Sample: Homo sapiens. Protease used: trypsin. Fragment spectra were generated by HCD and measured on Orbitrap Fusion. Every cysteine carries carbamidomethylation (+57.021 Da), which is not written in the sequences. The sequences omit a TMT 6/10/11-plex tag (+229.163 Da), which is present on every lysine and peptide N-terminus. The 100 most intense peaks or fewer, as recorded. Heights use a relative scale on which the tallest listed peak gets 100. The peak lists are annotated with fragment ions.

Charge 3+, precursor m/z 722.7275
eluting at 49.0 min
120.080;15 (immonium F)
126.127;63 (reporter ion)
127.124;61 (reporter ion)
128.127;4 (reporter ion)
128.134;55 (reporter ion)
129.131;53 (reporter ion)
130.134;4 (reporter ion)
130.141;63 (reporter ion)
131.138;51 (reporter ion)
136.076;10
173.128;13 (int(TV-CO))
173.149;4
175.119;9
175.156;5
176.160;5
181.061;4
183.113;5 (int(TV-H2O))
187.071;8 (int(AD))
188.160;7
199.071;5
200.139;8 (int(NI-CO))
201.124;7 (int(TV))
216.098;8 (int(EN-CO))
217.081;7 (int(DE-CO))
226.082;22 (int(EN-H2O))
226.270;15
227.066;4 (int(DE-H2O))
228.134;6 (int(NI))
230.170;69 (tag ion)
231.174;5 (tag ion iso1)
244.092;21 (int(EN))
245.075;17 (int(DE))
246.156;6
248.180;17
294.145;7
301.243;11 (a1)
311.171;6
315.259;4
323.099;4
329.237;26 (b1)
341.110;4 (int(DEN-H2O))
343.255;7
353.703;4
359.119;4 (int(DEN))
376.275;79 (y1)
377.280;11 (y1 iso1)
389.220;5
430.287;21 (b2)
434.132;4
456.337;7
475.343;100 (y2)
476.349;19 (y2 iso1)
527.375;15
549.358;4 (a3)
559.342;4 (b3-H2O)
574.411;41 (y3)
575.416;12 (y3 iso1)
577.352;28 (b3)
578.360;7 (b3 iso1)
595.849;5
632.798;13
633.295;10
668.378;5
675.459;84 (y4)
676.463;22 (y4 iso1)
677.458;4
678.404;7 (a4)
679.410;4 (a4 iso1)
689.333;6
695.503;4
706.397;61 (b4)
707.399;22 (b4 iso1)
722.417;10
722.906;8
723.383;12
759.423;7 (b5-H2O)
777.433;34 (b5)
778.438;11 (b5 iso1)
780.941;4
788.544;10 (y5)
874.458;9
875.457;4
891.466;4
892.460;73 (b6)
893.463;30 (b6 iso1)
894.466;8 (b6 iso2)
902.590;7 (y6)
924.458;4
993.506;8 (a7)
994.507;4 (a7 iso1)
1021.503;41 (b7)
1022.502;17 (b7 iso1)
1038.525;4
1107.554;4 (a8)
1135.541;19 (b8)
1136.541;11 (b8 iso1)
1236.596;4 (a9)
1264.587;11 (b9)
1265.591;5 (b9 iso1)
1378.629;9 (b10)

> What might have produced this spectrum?
VTFEADENENITVVK, 0.99

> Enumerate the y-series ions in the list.
y1, y2, y3, y4, y5 and y6.

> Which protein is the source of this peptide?
MICOS complex subunit MIC19 (CHCHD3, Q9NX63), residues 10 to 24.

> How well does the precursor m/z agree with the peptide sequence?
The computed m/z is 722.7280; the error is therefore -0.7 ppm.